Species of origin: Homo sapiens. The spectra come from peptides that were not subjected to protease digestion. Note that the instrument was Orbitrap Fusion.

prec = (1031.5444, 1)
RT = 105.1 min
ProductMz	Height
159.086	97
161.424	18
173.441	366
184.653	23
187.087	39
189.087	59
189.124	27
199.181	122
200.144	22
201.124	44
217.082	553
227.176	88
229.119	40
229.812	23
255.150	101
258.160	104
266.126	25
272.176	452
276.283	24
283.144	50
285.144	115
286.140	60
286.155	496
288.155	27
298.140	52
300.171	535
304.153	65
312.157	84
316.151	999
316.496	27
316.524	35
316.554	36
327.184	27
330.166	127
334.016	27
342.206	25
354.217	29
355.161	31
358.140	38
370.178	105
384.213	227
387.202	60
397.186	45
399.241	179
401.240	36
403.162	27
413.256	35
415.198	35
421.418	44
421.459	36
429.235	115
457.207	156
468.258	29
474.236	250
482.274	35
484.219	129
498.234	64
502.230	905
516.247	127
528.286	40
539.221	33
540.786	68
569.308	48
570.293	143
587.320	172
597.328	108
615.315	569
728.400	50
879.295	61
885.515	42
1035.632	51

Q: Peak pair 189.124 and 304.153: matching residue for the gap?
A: Between the peaks lies a gap of 115.029, matching aspartate (D), for which the residue mass is 115.027.

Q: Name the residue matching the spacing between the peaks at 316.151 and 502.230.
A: Observed difference: 186.079. Matching residue: tryptophan (W). Residue mass: 186.079.

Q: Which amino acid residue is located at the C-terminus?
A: L/I = leucine or isoleucine.

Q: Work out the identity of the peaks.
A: y2 = 189.124 | y3 = 304.153 | b2 = 217.082 | b3 = 316.151 | b4 = 502.230 | b5 = 615.315 | b6 = 728.400 | y3-18 = 286.140 | b4-18 = 484.219 | a2 = 189.087 | a3 = 288.155 | a4 = 474.236 | a5 = 587.320 | int. LID = 342.206 | int. EVW-18 = 397.186 | int. VWL = 399.241 | int. WLI = 413.256 | int. EVW = 415.198 | int. EVWL = 528.286

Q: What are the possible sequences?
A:
1) SEVWLIDGL - near certain, 99%

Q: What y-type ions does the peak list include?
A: y2 and y3.

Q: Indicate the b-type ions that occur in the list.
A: b2, b3, b4, b5 and b6.

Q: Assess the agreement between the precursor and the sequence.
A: The calculated value is m/z 1031.5408, and the resulting error is +3.5 ppm.